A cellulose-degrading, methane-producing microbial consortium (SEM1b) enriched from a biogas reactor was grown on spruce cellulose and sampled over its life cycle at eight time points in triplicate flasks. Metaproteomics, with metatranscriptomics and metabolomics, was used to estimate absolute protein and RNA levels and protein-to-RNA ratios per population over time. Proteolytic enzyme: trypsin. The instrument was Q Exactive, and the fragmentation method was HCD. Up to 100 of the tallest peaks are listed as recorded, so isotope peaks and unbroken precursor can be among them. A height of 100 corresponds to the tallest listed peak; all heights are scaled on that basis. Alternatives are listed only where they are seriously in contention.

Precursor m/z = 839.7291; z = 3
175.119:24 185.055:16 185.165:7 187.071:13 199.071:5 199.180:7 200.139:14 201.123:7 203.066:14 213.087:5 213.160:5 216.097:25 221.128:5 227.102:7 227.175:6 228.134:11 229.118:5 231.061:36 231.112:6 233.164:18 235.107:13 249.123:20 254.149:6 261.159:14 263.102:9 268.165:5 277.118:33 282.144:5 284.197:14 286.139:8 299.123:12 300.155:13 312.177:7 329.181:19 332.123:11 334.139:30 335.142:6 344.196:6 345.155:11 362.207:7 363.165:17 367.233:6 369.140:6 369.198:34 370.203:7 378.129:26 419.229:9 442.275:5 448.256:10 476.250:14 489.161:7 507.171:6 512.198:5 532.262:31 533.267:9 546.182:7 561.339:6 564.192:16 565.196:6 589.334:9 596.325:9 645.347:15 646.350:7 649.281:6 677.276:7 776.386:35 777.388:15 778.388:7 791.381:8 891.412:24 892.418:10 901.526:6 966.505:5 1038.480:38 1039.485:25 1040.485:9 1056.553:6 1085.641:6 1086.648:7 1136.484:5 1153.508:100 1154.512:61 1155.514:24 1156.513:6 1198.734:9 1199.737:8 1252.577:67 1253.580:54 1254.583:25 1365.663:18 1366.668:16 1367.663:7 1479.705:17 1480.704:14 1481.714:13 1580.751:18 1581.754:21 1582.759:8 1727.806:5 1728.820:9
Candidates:
  DDFEGILFTNLVDFDMLYGHR | high
PTMs: none | Error: -1.1 ppm | Bond coverage: 19 of 20 | Protein match: Phosphopentomutase (deoB, A3DD83) | Location: 268-288 | Protein's organism: Acetivibrio thermocellus | Observed mass: 2516.165 Da | Residues whose order the peaks leave open: none
Peak labels: 1153.508 = y9, 1252.577 = y10, 1154.512 = y9 iso1, 1253.580 = y10 iso1, 1038.480 = b9, 231.061 = b2, 776.386 = y6, 369.198 = y3, 277.118 = int FE, 532.262 = y4, 334.139 = int FEG, 378.129 = b3, 1039.485 = b9 iso1, 1254.583 = y10 iso2, 216.097 = int TN, 891.412 = y7, 175.119 = y1, 1155.514 = y9 iso2, 1581.754 = y13 iso1, 249.123 = int FT, 329.181 = int TNL, 1365.663 = y11, 1580.751 = y13, 233.164 = int LF-CO, 1479.705 = b13, 363.165 = int FTN, 564.192 = b5, 1366.668 = y11 iso1, 777.388 = y6 iso1, 645.347 = y5, 1480.704 = b13 iso1, 261.159 = int LF, 284.197 = int GIL, 476.250 = int LFTN, 203.066 = a2, 200.139 = int NL-CO, 235.107 = int DF-CO, 187.071 = int EG, 300.155 = int EGI, 1481.714 = b13 iso2, 228.134 = int NL, 345.155 = int FTN-H2O, 892.418 = y7 iso1, 263.102 = int DF, 1728.820 = y14 iso1, 533.267 = y4 iso1, 1040.485 = b9 iso2, 1582.759 = y13 iso2, 778.388 = y6 iso2, 362.207 = int LFT, 1367.663 = y11 iso2, 546.182 = b5-H2O, 312.177 = y2, 646.350 = y5 iso1, 370.203 = y3 iso1, 199.180 = int IL-CO, 489.161 = b4-H2O, 677.276 = b6, 185.165 = int LV-CO, 231.112 = int FT-H2O, 565.196 = b5 iso1, 649.281 = a6, 1156.513 = y9 iso3, 507.171 = b4, 227.175 = int IL, 335.142 = int FEG iso1, 344.196 = int LFT-H2O, 282.144 = int EGI-H2O, 1727.806 = y14, 1136.484 = y9-NH3, 213.160 = int LV, 221.128 = int FT-CO